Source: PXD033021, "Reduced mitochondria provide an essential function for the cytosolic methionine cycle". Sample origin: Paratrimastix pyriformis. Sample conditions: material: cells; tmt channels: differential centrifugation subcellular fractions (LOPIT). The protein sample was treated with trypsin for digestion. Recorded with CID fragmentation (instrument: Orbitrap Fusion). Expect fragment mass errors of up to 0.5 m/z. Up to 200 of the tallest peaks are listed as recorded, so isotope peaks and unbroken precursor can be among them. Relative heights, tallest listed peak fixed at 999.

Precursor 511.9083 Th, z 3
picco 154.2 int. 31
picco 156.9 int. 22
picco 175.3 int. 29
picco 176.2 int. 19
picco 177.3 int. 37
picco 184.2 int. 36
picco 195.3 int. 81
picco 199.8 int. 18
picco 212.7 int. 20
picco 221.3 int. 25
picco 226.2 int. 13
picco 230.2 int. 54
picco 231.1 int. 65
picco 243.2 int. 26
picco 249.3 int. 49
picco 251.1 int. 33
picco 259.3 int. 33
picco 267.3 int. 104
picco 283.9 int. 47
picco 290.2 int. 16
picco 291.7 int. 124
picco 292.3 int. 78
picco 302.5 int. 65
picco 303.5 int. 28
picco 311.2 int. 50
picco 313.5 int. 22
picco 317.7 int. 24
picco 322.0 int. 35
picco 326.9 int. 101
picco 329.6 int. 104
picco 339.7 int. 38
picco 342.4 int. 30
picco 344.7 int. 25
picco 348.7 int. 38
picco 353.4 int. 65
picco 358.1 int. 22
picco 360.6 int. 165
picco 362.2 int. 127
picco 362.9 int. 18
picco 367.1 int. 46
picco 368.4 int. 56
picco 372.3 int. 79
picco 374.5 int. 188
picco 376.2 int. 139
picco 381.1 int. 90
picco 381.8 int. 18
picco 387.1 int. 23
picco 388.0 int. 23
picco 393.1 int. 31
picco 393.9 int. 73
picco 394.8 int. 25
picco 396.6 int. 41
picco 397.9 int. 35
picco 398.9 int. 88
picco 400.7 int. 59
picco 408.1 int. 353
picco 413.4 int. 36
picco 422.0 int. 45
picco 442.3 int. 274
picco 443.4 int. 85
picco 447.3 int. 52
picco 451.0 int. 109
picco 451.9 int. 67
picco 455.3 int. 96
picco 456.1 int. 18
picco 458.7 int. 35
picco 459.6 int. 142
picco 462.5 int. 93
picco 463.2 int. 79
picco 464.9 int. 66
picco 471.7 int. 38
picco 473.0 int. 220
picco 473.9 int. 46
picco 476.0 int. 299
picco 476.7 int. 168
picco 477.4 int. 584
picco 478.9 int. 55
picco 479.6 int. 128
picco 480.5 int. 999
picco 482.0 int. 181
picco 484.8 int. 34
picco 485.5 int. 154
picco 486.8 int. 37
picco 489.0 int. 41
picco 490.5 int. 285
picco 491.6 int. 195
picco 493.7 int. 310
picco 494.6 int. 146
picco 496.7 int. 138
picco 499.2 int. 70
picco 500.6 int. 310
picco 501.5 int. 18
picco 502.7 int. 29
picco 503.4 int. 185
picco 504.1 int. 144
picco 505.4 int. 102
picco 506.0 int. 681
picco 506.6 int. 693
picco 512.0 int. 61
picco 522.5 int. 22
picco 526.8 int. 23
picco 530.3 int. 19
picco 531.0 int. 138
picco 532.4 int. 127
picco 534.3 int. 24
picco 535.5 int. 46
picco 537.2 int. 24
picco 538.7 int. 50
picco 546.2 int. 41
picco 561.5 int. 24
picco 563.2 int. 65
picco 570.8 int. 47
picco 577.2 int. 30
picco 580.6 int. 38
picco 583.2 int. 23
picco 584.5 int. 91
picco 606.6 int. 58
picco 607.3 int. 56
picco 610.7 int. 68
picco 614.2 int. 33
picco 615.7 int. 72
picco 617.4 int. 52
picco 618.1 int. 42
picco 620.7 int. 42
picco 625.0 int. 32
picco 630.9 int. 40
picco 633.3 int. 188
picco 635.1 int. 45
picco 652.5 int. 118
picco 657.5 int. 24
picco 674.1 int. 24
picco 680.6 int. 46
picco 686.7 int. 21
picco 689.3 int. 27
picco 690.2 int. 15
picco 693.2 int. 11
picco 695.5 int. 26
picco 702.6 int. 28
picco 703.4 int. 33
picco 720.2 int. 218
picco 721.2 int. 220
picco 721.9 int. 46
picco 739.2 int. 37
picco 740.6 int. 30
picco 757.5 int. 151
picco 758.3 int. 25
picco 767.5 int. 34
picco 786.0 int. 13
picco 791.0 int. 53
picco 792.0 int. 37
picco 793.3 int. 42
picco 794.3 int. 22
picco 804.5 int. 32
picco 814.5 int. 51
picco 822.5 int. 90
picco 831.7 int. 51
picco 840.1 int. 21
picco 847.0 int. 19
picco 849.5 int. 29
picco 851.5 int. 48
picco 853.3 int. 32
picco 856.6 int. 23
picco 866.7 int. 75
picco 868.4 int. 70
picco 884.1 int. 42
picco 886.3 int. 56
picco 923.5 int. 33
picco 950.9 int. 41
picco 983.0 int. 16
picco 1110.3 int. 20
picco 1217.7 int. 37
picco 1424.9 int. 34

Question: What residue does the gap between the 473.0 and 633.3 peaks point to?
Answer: gap=160.3; residue=cysteine (C) with carbamidomethylation; residue mass=160.0

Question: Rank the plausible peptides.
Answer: (tmt)-HTDC(cam)ASC(cam)VAQR
Est. probability: 95%

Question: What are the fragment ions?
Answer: 506.0 is precursor-18(3+), 408.1 is b5(2+), 476.0 is y8(2+), 442.3 is b6-18(2+), 473.0 is y4, 720.2 is y6, 633.3 is y5, 360.6 is y6(2+), 531.0 is b7(2+), 451.0 is b6(2+), 455.3 is y4-18, 584.5 is y10(2+), 398.9 is b5-18(2+), 814.5 is b5, 473.9 is y4+i, 367.1 is b1, 456.1 is y4-18+i